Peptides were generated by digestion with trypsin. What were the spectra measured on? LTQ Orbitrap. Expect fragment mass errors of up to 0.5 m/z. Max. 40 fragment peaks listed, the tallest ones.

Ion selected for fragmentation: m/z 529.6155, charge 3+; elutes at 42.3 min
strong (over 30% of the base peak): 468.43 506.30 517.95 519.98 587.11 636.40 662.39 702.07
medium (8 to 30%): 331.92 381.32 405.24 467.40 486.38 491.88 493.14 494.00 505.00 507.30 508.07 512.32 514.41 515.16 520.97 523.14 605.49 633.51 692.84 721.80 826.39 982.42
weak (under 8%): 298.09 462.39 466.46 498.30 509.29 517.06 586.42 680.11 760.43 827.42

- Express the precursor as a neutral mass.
  It comes to 1585.825 Da, via (m/z − 1.00728) × 3.

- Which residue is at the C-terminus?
  The residue is arginine (R).

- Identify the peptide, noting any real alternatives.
  AIHEVFEVGVTSHR(+6.02), probability 99%

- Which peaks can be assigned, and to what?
  405.24 y3
506.30 y4
605.49 y5
662.39 y6
331.92 y6(2+)
381.32 y7(2+)
633.51 y11(2+)
702.07 y12(2+)
468.43 y12(3+)
826.39 b7
982.42 b9
491.88 b9(2+)
692.84 y12-H2O(2+)
507.30 y4 13C
827.42 b7 13C